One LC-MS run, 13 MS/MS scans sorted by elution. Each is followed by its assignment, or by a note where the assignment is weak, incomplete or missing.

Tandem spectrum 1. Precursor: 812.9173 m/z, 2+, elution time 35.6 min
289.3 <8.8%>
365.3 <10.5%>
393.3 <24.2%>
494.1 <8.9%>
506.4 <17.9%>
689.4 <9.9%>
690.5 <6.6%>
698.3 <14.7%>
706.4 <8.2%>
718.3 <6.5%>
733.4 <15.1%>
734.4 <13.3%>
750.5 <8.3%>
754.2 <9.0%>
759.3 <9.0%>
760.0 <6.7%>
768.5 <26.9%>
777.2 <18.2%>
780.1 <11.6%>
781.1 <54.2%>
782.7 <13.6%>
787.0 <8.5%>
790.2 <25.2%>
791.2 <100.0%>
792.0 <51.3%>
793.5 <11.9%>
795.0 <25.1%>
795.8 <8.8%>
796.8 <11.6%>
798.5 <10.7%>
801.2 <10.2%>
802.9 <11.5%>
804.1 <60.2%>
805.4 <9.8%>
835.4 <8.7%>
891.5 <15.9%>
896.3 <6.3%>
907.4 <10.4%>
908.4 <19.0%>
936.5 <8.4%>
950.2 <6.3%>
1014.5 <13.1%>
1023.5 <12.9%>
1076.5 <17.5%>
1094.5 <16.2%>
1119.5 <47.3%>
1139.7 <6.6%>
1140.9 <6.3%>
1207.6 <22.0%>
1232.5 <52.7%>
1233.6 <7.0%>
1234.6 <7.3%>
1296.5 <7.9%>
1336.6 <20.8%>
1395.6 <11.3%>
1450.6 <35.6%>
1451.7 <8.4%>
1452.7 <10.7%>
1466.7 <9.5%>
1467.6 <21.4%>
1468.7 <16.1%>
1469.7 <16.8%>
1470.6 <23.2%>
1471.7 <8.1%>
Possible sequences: {"[+229.1629]-YIC[+125.0477]TTSAIQ[+0.9840]NR": 0.90, "[+229.1629]-YIC[+125.0477]TTSAIQN[+0.9840]R": 0.10}
Error: +4.4 ppm
Backbone bonds with an ion: 10 of 10
Protein's organism: Mus musculus
Order taken from the database: none
Assigned peaks, taking the likeliest candidate: 289.3 (y2) | 365.3 (a1) | 393.3 (b1) | 506.4 (b2) | 689.4 (y6) | 706.4 (a3) | 790.2 (y7) | 804.1 (precursor-H2O++) | 835.4 (b4) | 891.5 (y8) | 936.5 (b5) | 1023.5 (b6) | 1076.5 (b7-H2O) | 1094.5 (b7) | 1119.5 (y9) | 1207.6 (b8) | 1232.5 (y10) | 1233.6 (y10 13C) | 1336.6 (b9) | 1450.6 (b10) | 1451.7 (b10 13C)

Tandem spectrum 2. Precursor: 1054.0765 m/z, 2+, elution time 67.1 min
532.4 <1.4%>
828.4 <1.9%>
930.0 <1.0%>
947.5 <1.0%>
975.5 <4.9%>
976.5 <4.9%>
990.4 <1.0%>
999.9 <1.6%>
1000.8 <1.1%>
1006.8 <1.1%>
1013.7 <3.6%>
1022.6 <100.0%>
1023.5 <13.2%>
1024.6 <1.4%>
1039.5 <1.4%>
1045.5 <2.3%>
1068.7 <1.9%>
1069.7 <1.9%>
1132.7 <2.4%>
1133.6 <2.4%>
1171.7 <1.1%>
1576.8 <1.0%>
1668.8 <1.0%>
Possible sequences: {"C[+125.0477]K[+229.1629]ELFPVQM[+15.9949]EGVK[+229.1629]": 0.85, "other": 0.15}
Error: +5.9 ppm
Backbone bonds with an ion: 3 of 12
Protein's organism: Mus musculus
Order taken from the database: C1-F5, P6-V7, Q8-E10, G11-K13
Assigned peaks: 532.4 (y3) | 975.5 (b5) | 1132.7 (y8) | 1171.7 (b7)

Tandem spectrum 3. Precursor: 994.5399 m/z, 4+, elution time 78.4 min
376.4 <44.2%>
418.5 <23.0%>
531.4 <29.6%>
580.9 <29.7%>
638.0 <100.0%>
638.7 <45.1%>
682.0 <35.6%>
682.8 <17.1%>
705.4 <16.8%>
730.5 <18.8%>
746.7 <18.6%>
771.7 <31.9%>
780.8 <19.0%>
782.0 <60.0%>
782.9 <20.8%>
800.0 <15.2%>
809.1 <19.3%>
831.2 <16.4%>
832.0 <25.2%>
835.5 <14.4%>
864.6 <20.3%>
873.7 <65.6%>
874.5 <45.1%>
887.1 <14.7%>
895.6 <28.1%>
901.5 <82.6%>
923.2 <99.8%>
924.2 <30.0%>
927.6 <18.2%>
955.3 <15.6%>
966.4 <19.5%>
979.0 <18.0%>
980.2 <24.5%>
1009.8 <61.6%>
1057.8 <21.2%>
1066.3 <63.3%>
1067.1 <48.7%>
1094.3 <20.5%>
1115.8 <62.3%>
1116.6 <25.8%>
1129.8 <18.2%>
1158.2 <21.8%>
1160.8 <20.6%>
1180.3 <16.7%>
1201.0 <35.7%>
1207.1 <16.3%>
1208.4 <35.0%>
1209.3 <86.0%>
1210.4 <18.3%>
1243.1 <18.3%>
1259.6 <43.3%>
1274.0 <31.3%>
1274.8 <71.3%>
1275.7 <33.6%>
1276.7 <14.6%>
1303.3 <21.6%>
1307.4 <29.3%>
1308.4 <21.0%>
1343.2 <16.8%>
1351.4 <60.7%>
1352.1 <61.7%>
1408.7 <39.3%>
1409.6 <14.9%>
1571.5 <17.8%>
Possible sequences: {"[+229.1629]-K[+229.1629]TFPT[+27.9949]VNPSTGEVIC[+125.0477]QVAEGNK[+229.1629]EDVDK[+229.1629]": 0.70, "[+229.1629]-K[+229.1629]T[+27.9949]FPTVNPSTGEVIC[+125.0477]QVAEGNK[+229.1629]EDVDK[+229.1629]": 0.20, "other": 0.10}
Protein's organism: Mus musculus
Assigned peaks, taking the likeliest candidate: 376.4 (y1) | 418.5 (b3++) | 531.4 (b5++) | 580.9 (b6++) | 638.0 (b7++) | 682.0 (y8++) | 705.4 (y4) | 746.7 (y9++) | 780.8 (b10++) | 782.0 (y10++) | 809.1 (b11++) | 835.5 (b3) | 873.7 (b12++) | 901.5 (y20+++) | 923.2 (b13++) | 1009.8 (y13++) | 1066.3 (y14++) | 1115.8 (y15++) | 1160.8 (b6) | 1180.3 (y16++) | 1201.0 (b26+++) | 1207.1 (b17++) | 1243.1 (b18++) | 1259.6 (y18++) | 1274.8 (b7) | 1275.7 (b7 13C) | 1307.4 (b19++) | 1351.4 (y20++) | 1408.7 (y21++) | 1571.5 (b22++)

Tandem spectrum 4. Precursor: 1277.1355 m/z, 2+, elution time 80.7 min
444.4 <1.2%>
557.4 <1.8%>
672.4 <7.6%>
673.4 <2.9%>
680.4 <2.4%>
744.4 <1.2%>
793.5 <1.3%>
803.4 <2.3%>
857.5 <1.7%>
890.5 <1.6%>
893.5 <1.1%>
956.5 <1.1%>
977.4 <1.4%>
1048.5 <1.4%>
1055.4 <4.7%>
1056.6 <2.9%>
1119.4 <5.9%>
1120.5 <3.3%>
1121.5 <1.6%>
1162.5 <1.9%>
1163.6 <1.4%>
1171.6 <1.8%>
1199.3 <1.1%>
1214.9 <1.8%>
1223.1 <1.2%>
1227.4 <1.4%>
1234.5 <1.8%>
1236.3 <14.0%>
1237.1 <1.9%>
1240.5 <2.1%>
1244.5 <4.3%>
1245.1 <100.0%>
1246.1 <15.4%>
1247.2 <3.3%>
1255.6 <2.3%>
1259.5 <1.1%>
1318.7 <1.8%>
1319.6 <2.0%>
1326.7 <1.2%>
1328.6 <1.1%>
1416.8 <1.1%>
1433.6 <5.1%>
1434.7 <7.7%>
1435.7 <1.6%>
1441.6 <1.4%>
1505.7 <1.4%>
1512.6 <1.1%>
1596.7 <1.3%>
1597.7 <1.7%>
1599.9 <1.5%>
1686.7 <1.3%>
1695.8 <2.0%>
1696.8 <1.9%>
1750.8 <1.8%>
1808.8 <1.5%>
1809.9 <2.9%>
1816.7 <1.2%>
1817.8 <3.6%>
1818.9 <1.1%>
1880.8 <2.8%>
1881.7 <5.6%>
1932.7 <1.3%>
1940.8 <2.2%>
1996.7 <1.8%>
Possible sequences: {"[+229.1629]-TIIDMSSAN[+0.9840]GVDYVIMGM[+15.9949]PHR": 0.85, "other": 0.15}
Error: +11.3 ppm
Backbone bonds with an ion: 8 of 20
Protein's organism: Mus musculus
Order taken from the database: T1-I2, I3-D4, S6-V11, V14-I15, G17-R21
Assigned peaks: 672.4 (b4) | 673.4 (b4 13C) | 803.4 (b5) | 1055.4 (y19++) | 1119.4 (y9) | 1120.5 (y9 13C) | 1319.6 (b11) | 1434.7 (b12) | 1435.7 (b12 13C) | 1597.7 (b13) | 1809.9 (b15) | 1881.7 (y17) | 1940.8 (b16)

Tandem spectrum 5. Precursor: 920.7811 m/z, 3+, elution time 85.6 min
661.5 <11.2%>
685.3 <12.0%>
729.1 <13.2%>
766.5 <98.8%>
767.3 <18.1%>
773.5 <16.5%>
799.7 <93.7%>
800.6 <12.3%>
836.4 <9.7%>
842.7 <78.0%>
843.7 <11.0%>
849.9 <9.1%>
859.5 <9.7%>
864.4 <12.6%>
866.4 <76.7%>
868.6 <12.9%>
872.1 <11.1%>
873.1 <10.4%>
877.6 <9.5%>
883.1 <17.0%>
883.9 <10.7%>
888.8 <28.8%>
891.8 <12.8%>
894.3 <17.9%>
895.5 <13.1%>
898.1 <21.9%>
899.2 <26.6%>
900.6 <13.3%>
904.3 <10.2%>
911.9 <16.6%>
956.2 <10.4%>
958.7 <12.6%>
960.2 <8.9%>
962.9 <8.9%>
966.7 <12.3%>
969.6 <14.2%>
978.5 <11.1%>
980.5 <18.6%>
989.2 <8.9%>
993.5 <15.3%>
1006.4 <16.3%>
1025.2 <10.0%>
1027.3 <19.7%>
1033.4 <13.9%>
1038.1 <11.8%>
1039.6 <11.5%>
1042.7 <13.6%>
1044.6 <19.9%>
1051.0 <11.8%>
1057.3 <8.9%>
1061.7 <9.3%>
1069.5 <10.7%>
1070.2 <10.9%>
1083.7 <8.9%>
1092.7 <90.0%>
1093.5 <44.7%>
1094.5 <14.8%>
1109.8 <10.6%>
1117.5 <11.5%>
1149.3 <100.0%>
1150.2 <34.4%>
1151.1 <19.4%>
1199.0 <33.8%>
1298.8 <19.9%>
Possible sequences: {"[+229.1629]-VEEP[+15.9949]GGTATTQPTAMAATGPQGPGTGE as its M+2 isotope": 0.50, "other": 0.50}
Assigned peaks: 900.6 (y10) | 980.5 (b18++) | 1069.5 (b9-H2O) | 1199.0 (b23++)

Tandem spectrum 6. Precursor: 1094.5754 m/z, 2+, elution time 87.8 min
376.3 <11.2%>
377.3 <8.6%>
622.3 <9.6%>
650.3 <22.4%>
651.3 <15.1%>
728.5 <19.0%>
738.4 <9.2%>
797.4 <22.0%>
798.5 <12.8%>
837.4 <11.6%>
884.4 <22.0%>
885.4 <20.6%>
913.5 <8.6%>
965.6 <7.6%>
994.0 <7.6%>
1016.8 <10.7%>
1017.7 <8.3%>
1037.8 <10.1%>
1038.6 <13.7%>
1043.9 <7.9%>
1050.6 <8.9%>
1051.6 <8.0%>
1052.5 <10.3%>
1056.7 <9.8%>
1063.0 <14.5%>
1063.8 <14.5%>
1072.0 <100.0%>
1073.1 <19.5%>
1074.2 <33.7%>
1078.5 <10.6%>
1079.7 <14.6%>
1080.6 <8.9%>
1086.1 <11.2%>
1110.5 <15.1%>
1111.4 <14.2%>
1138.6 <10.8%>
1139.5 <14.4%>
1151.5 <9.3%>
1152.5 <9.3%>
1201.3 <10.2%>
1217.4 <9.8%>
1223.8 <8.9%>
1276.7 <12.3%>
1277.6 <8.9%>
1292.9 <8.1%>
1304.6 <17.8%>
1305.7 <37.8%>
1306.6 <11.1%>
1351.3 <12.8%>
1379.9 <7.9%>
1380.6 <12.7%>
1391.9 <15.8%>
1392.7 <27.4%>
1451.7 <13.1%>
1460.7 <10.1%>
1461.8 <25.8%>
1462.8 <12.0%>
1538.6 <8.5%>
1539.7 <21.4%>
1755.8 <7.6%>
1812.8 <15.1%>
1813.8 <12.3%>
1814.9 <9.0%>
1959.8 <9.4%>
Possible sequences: {"[+229.1629]-FGSEFSPELQAS[+27.9949]FQK[+229.1629]": 0.65, "other": 0.35}
Assigned peaks: 376.3 (y1) | 622.3 (a4) | 650.3 (b4) | 651.3 (y3) | 797.4 (b5) | 798.5 (b5 13C) | 837.4 (y5) | 884.4 (b6) | 965.6 (y6) | 1078.5 (y7) | 1110.5 (b8) | 1304.6 (y9) | 1538.6 (y11) | 1812.8 (b14) | 1813.8 (b14 13C)

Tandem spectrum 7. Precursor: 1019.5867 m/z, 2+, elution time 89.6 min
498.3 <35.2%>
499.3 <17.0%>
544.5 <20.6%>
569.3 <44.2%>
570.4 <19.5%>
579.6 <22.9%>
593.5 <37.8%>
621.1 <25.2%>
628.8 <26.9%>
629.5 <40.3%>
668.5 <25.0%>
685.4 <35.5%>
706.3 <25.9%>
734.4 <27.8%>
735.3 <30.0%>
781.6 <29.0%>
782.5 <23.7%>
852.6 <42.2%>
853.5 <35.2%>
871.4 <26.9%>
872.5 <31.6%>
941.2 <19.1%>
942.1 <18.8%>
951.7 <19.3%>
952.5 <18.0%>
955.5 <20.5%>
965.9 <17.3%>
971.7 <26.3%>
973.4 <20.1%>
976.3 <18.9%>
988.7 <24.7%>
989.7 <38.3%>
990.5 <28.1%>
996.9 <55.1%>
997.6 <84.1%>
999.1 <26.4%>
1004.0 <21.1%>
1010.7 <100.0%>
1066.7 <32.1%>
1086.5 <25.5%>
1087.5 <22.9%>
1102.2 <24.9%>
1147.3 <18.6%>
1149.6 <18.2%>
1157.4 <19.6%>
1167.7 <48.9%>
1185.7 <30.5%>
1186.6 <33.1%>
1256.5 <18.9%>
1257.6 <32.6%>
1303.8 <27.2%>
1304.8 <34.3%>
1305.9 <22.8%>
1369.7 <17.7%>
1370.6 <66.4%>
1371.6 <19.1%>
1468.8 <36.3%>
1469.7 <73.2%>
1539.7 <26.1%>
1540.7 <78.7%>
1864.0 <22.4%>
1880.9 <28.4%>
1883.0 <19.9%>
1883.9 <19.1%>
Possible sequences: {"[+229.1629]-C[+125.0477]YLHTN[+0.9840]VALVAPLLR": 0.55, "[+229.1629]-C[+125.0477]YLHTNVALVAPLLR as its M+1 isotope": 0.35}
Assigned peaks, taking the likeliest candidate: 498.3 (y4) | 569.3 (y5) | 570.4 (y5 13C) | 629.5 (b8++) | 668.5 (y6) | 706.3 (a3) | 734.4 (b3) | 735.3 (b10++) | 781.6 (y7) | 852.6 (y8) | 871.4 (b4) | 951.7 (y9) | 955.5 (b5-NH3) | 1010.7 (precursor-H2O++) | 1066.7 (y10) | 1087.5 (b6) | 1167.7 (y11) | 1186.6 (b7) | 1257.6 (b8) | 1304.8 (y12) | 1305.9 (y12 13C) | 1370.6 (b9) | 1371.6 (b9 13C) | 1469.7 (b10) | 1540.7 (b11) | 1864.0 (b14)

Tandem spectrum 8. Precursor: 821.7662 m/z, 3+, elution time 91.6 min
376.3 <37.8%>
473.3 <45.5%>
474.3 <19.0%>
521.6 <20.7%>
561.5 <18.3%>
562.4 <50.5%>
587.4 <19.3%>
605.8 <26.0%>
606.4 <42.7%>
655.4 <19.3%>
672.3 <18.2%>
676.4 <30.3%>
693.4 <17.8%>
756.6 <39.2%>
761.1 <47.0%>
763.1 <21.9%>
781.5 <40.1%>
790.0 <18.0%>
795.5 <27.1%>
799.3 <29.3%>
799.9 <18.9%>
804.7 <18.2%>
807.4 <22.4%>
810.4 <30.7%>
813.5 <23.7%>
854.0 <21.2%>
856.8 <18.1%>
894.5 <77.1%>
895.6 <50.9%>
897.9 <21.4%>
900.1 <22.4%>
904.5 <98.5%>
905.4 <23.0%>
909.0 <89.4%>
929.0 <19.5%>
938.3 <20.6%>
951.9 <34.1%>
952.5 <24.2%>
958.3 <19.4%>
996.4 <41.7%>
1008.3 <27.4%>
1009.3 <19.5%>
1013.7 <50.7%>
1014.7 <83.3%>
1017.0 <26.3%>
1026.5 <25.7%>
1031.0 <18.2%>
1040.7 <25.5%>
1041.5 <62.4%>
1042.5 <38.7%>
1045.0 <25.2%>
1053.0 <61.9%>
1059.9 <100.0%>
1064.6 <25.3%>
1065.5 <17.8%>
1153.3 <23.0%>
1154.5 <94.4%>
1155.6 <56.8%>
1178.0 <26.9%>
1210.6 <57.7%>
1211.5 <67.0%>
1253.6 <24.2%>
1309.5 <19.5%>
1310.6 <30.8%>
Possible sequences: {"[+229.1629]-SDTTFLFLVGQD[-18.0106]DHNWK[+229.1629]": 0.65, "[+229.1629]-SDTTFLFLVGQDD[-18.0106]HNWK[+229.1629]": 0.20, "other": 0.15}
Assigned peaks, taking the likeliest candidate: 376.3 (y1) | 562.4 (y2) | 605.8 (y8++) | 655.4 (y9++) | 676.4 (y3) | 781.5 (b5) | 795.5 (y4-H2O) | 813.5 (y4) | 894.5 (b6 or b14++) | 951.9 (b15++) | 1041.5 (b7) | 1042.5 (b7 13C) | 1153.3 (y7) | 1154.5 (b8) | 1155.6 (b8 13C) | 1210.6 (y8) | 1253.6 (b9) | 1309.5 (y9) | 1310.6 (b10)

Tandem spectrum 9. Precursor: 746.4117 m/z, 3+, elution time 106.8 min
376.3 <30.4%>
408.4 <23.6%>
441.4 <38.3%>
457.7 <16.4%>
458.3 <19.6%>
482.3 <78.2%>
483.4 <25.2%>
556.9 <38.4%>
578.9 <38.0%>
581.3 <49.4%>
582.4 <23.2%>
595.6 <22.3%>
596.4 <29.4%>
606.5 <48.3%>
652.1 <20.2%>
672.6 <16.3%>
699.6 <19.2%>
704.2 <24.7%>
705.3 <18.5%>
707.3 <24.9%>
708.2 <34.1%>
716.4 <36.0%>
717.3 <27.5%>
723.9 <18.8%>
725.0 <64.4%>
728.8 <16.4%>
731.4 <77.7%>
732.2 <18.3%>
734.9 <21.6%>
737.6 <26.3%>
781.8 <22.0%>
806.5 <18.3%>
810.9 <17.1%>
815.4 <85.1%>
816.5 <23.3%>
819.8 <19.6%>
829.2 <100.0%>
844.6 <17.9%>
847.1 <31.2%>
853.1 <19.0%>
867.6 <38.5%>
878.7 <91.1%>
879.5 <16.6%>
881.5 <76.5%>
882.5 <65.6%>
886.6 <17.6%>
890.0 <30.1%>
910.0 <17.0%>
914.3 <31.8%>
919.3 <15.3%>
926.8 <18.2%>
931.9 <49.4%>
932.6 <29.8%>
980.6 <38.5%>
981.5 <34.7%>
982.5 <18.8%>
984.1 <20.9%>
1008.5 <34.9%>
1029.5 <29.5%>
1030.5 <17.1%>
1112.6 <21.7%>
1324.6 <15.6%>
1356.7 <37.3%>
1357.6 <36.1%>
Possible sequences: {"[+229.1629]-GVTDNVVDT[+27.9949]VVHYVPLPR": 0.85, "other": 0.15}
Error: +3.5 ppm
Backbone bonds with an ion: 7 of 17
Protein's organism: Mus musculus
Order taken from the database: G1-N5, V7-D8, T9-V10, H12-Y13, P15-R18
Assigned peaks: 408.4 (b6++) | 441.4 (y7++) | 482.3 (y4) | 483.4 (y4 13C) | 581.3 (y5) | 582.4 (y5 13C) | 716.4 (b5) | 815.4 (b6) | 816.5 (b6 13C) | 829.2 (b13++) | 878.7 (b14++) | 881.5 (y7) | 926.8 (b15++ or y16++) | 980.6 (y8) | 1029.5 (b8) | 1030.5 (b8 13C) | 1356.7 (b11) | 1357.6 (b11 13C)

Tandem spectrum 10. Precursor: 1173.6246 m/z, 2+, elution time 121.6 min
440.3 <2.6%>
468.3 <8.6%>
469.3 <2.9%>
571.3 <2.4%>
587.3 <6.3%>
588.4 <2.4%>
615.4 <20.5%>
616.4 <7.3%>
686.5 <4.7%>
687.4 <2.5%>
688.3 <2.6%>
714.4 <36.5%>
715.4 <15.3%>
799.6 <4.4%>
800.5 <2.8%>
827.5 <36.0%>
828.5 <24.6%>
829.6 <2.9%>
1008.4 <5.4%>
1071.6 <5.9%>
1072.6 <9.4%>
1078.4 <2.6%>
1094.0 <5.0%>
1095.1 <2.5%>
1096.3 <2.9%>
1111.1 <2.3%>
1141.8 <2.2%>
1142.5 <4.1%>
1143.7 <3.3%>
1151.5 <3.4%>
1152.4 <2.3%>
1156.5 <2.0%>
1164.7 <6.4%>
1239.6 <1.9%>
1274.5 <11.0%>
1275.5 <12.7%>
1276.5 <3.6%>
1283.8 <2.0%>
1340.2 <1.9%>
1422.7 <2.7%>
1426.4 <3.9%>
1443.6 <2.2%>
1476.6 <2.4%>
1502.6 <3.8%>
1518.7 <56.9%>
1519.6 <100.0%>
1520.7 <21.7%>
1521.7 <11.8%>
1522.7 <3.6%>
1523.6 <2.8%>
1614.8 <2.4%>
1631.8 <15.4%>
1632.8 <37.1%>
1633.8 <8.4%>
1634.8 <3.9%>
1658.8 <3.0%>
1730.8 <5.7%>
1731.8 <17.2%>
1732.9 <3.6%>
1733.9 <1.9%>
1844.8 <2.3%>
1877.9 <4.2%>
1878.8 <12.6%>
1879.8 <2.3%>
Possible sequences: {"[+229.1629]-THFVLPFPVNYIGEC[+125.0477]VR as its M+1 isotope": 0.80, "[+229.1629]-THFVLPFPVN[+0.9840]YIGEC[+125.0477]VR": 0.15}
Protein's organism: Mus musculus
Assigned peaks, taking the likeliest candidate: 440.3 (a2) | 468.3 (b2) | 469.3 (b2 13C) | 587.3 (a3) | 615.4 (b3) | 616.4 (b3 13C) | 686.5 (a4) | 688.3 (y5) | 714.4 (b4) | 715.4 (b4 13C) | 799.6 (a5) | 827.5 (b5) | 828.5 (b5 13C) | 1071.6 (b7) | 1078.4 (y8) | 1239.6 (a9) | 1274.5 (y10) | 1518.7 (y12) | 1614.8 (y13-NH3) | 1631.8 (y13) | 1730.8 (y14) | 1877.9 (y15)

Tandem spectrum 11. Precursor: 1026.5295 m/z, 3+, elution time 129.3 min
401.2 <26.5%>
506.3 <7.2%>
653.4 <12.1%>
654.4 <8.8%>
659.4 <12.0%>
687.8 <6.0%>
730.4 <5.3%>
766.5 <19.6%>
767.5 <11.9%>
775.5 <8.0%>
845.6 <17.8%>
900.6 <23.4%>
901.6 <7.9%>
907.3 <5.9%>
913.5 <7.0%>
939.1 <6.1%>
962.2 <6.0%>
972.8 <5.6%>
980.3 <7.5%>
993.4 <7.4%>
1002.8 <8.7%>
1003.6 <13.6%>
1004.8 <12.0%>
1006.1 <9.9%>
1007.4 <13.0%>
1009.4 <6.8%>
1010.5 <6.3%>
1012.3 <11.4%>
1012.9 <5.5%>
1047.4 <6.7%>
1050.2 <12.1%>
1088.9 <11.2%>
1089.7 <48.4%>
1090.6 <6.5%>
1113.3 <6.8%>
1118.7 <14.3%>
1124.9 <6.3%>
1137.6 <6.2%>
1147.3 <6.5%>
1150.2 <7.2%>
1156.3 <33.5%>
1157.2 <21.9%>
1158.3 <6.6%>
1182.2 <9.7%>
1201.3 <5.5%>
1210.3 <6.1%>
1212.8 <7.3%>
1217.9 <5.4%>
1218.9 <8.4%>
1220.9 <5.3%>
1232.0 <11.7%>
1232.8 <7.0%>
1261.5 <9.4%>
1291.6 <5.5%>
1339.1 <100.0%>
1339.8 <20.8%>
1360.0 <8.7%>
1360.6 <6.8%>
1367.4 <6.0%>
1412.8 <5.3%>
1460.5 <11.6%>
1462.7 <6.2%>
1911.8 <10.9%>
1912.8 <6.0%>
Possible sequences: {"[+229.1629]-EFFLPPK[+229.1629]GWEWEGDWVVDPER as its M+1 isotope": 0.99}
Backbone bonds with an ion: 11 of 20
Protein's organism: Mus musculus
Order taken from the database: P5-K7, G8-E10, W11-E12, G13-D14, V17-D18, P19-R21
Assigned peaks: 401.2 (y3) | 506.3 (b2) | 653.4 (b3) | 659.4 (b7++) | 766.5 (b4) | 767.5 (b4 13C) | 845.6 (b10++) | 900.6 (y7) | 901.6 (y7 13C) | 1002.8 (b12++) | 1050.2 (y15-H2O++) | 1088.9 (b14++) | 1147.3 (y17-H2O++) | 1156.3 (y17++) | 1182.2 (b15++) | 1212.8 (y18++) | 1232.0 (b16++) | 1339.1 (b18++) | 1360.0 (y20++)

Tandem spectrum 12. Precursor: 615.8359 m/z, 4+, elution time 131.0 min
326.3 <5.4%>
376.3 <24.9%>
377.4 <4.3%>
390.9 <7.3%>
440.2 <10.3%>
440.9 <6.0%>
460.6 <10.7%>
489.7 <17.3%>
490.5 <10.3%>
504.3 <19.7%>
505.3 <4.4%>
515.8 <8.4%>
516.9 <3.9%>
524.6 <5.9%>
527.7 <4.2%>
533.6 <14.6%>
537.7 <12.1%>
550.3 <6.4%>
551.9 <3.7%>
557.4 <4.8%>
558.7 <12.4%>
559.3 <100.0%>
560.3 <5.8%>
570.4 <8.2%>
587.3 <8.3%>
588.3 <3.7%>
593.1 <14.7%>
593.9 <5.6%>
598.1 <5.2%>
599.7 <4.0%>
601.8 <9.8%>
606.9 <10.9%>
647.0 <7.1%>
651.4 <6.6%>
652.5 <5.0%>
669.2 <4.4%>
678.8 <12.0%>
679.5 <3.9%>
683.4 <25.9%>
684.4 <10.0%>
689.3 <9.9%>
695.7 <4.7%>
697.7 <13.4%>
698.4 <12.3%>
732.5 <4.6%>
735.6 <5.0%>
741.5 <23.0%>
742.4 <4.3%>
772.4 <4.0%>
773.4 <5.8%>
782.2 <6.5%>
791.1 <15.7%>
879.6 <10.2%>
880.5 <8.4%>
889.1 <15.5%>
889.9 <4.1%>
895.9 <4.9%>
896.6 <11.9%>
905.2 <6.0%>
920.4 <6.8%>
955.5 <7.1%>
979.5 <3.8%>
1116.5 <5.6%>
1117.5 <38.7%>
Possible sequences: {"[+229.1629]-VLQLPVVSGTC[+125.0477]EC[+125.0477]FQK[+229.1629] as its M+1 isotope": 0.99}
Backbone bonds with an ion: 8 of 15
Protein's organism: Mus musculus
Order taken from the database: V1-Q3, P5-V6, G9-C13
Assigned peaks: 326.3 (y3++) | 376.3 (y1) | 377.4 (y1 13C) | 440.2 (y4++ or b6++) | 504.3 (y2) | 505.3 (y2 13C) | 533.6 (b8++) | 570.4 (b3) | 651.4 (y3) | 683.4 (b4) | 684.4 (b4 13C) | 697.7 (y8++) | 741.5 (y9++) | 791.1 (y10++ or b12++) | 879.6 (b6) | 889.1 (y12++) | 905.2 (b13++)

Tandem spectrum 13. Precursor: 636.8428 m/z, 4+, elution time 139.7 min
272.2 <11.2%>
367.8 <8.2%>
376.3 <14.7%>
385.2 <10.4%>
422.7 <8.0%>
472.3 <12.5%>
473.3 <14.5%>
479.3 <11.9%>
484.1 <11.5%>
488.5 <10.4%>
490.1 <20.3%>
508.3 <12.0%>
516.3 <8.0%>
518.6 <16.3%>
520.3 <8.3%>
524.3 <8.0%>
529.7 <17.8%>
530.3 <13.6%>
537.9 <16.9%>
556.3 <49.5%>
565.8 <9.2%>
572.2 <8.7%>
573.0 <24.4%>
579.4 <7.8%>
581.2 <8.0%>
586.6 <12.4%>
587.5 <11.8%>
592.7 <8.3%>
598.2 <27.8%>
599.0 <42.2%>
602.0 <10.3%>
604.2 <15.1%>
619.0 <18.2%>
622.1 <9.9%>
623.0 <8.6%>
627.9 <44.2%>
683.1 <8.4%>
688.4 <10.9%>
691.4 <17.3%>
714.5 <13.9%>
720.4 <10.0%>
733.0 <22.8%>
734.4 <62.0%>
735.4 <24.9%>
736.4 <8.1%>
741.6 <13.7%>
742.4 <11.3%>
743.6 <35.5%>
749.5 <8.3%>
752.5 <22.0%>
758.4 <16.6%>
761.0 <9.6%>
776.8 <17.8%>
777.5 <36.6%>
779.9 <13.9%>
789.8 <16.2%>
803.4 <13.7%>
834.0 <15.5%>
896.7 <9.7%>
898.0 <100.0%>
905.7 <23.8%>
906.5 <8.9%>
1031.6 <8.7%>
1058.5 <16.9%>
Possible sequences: {"[+229.1629]-FMPEPNLPPLVLYDDTSLPR as its M+1 isotope": 0.99}
Backbone bonds with an ion: 9 of 19
Protein's organism: Mus musculus
Order taken from the database: F1-M2, P3-E4, P5-L7, P8-V11, L12-Y13, D15-T16, P19-R20
Assigned peaks: 272.2 (y2) | 385.2 (y3) | 472.3 (y4) | 508.3 (b2) | 556.3 (y5-NH3) | 688.4 (y6) | 733.0 (b11++) | 734.4 (b4) | 735.4 (b4 13C) | 743.6 (y13++) | 803.4 (y7) | 905.7 (y16++) | 1058.5 (b7)

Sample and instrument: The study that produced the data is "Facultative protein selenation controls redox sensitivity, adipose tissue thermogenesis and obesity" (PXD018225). This one is from Mus musculus. Proteins were subjected to digestion with trypsin. Instrument: LTQ Orbitrap Velos; fragmentation: CID. MS2 resolution: low (0.5 m/z tolerance).